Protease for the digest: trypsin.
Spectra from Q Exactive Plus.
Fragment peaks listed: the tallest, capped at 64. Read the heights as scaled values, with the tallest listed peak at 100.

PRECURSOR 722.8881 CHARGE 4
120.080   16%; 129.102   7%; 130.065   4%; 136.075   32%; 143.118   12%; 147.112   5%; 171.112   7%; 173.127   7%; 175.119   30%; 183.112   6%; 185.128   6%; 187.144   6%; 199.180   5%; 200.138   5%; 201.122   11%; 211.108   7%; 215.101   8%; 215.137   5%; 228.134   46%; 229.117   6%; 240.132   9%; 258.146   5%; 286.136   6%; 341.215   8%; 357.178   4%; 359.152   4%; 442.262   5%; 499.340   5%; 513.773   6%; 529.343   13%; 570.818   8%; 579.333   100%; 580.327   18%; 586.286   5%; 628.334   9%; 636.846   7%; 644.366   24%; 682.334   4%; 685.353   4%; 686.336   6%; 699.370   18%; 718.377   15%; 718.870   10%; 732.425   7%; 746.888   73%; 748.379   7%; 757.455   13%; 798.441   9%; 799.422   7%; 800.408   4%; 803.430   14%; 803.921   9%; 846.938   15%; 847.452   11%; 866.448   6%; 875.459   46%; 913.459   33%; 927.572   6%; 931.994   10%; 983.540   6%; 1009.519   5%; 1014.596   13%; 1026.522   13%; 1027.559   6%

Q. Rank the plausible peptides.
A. {"INITDAAVDLLGSLGYDPNYGARPVKR": "99%"}

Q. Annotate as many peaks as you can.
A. 175.119 (y1); 499.340 (y4); 579.333 (y10++); 636.846 (y11++); 718.377 (y12++); 746.888 (y13++); 803.430 (y14++); 846.938 (y15++); 875.459 (y16++); 931.994 (y17++); 228.134 (b2); 341.215 (b3); 442.262 (b4); 628.334 (b6); 699.370 (b7); 798.441 (b8); 913.459 (b9); 570.818 (y10-NH3++); 866.448 (y16-H2O++); 211.108 (b2-NH3); 682.334 (b7-NH3); 1009.519 (b10-NH3); 200.138 (a2); 143.118 (int AV-CO); 171.112 (int AV); 173.127 (int SL-CO); 183.112 (int SL-H2O); 201.122 (int SL); 215.101 (int VD); 229.117 (int DL); 258.146 (int LGS); 357.178 (int DAAV); 136.075 (immonium Y)

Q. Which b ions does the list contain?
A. b2, b3, b4, b6, b7, b8 and b9.

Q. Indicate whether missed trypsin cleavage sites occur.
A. 1, namely after K26.